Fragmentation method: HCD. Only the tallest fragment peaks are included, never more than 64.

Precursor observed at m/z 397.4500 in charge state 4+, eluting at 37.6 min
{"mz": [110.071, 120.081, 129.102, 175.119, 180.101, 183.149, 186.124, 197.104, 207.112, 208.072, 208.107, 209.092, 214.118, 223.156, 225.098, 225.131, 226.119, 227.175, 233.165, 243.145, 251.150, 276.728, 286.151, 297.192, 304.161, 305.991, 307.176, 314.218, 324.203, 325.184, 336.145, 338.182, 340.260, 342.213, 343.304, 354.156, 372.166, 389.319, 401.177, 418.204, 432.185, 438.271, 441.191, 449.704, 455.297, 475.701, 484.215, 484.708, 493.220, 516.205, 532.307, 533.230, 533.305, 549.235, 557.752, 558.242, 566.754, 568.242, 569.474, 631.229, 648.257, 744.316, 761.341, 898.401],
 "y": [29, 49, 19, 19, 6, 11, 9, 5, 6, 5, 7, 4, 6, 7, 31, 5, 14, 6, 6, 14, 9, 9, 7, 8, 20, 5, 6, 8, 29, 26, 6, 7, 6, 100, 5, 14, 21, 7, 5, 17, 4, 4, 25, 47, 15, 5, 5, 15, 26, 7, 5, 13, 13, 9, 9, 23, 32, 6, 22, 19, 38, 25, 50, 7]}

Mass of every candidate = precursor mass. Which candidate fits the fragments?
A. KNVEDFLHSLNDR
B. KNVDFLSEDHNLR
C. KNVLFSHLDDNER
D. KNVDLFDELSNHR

Choice C, KNVLFSHLDDNER. How many b and y ions does each candidate match? 3 for A, 3 for B, 13 for C and 3 for D.

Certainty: fairly high, 90%
Assigned peaks: imm H = 110.07 | imm F = 120.08 | y1 = 175.12 | int. NV-CO = 186.12 | int. SH-CO = 197.10 | int. NV = 214.12 | int. HL-CO = 223.16 | int. SH = 225.10 | b2-H2O = 225.13 | b2-NH3 = 226.12 | b2 = 243.15 | int. HL = 251.15 | y2-H2O = 286.15 | y2 = 304.16 | a3 = 314.22 | b3-H2O = 324.20 | b3-NH3 = 325.18 | int. SHL = 338.18 | b3 = 342.21 | y6-H2O²⁺ = 372.17 | y3-NH3 = 401.18 | y3 = 418.20 | b4-NH3 = 438.27 | y7-NH3²⁺ = 441.19 | y7²⁺ = 449.70 | b4 = 455.30 | y8-H2O²⁺ = 484.22 | y8-NH3²⁺ = 484.71 | y8²⁺ = 493.22 | y4-NH3 = 516.21 | y4 = 533.23 | y9-H2O²⁺ = 557.75 | y9-NH3²⁺ = 558.24 | y9²⁺ = 566.75 | y5-NH3 = 631.23 | y5 = 648.26 | y6-NH3 = 744.32 | y6 = 761.34 | y7 = 898.40